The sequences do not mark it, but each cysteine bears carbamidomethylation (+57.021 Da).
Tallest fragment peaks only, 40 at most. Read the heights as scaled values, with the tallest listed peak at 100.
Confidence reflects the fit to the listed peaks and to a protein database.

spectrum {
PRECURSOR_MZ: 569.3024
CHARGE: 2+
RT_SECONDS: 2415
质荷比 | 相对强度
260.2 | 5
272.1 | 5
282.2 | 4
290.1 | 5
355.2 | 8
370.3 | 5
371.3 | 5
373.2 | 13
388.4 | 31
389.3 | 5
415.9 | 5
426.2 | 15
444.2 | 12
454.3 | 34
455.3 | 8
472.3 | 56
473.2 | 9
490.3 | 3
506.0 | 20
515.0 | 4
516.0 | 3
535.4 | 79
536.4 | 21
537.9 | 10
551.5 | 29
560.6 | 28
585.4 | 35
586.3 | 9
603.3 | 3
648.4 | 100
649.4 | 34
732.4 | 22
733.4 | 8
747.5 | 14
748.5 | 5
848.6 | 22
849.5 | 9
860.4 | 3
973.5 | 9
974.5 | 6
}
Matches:
1) ECTVLFQIK (0.99)
Modifications: only the fixed ones; Chemical formula: C51H84N12O15S; Precursor mass error: +0.2 ppm; Explained intensity: 78%; Bonds covered: 6 of 8; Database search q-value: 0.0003; Observed mass: 1136.590 Da; Order taken from the database: E1-C2, I8-K9
Assigned peaks: 260.2 = y2, 388.4 = y3, 535.4 = y4, 648.4 = y5, 747.5 = y6, 848.6 = y7, 290.1 = b2, 490.3 = b4, 603.3 = b5, 370.3 = y3-H2O, 371.3 = y3-NH3, 415.9 = y7-H2O 2+, 272.1 = b2-H2O, 373.2 = b3-H2O, 472.3 = b4-H2O, 585.4 = b5-H2O, 732.4 = b6-H2O, 860.4 = b7-H2O, 973.5 = b8-H2O, 560.6 = precursor-H2O 2+, 389.3 = y3 isotope, 473.2 = b4-H2O isotope, 536.4 = y4 isotope, 586.3 = b5-H2O isotope, 649.4 = y5 isotope, 733.4 = b6-H2O isotope, 748.5 = y6 isotope, 849.5 = y7 isotope

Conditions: Recorded for this sample: run type: standard; material: synthetic tryptic peptide pool. MS2 spectra: CID, acquired on Orbitrap Fusion ETD. Low-resolution MS/MS; allow 0.5 m/z on fragment masses. No biological sample was used; the peptides were synthesised.